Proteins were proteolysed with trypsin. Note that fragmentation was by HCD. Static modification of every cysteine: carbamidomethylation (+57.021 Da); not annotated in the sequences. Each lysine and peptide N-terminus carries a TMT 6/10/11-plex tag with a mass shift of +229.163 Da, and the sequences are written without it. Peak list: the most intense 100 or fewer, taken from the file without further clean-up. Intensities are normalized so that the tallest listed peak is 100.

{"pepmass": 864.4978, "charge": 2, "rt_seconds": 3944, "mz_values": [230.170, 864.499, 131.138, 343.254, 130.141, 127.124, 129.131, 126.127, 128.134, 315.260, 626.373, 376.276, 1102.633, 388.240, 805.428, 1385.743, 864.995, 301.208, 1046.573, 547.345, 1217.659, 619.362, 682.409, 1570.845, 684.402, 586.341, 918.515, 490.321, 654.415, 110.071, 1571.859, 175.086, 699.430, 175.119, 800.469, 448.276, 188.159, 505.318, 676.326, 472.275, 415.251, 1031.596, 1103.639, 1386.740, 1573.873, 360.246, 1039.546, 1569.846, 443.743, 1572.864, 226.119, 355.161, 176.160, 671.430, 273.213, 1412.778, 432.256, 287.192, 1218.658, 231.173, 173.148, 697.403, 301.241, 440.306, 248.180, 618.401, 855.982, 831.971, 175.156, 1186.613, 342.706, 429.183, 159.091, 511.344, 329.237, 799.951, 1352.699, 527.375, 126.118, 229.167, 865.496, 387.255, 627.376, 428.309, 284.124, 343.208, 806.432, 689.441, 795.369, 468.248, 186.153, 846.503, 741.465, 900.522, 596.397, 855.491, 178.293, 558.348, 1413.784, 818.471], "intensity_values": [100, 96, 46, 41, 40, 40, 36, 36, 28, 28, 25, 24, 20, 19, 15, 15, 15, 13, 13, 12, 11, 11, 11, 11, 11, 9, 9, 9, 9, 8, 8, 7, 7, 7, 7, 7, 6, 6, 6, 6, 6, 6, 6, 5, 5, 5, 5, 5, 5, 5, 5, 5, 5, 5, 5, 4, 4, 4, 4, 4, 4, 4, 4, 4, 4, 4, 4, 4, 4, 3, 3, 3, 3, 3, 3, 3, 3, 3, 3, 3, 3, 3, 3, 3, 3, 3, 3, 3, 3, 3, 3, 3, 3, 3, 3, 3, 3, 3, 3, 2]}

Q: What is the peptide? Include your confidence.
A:
1. GQGPLPMEAIEK	high

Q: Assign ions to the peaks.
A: 230.17 cleaved tag, 131.14 reporter ion, 130.14 reporter ion, 127.12 reporter ion, 129.13 reporter ion, 126.13 reporter ion, 128.13 reporter ion, 376.28 y1, 1046.57 y7, 682.41 b5, 654.42 a5, 800.47 y5-H2O, 505.32 y2, 472.28 b3, 415.25 b2, 1039.55 b8, 671.43 y4-H2O, 287.19 b1, 231.17 cleaved tag isotope, 618.40 y3, 855.98 precursor-NH3++, 1352.70 b11, 126.12 reporter ion, 387.26 a2, 689.44 y4, 855.49 precursor-H2O++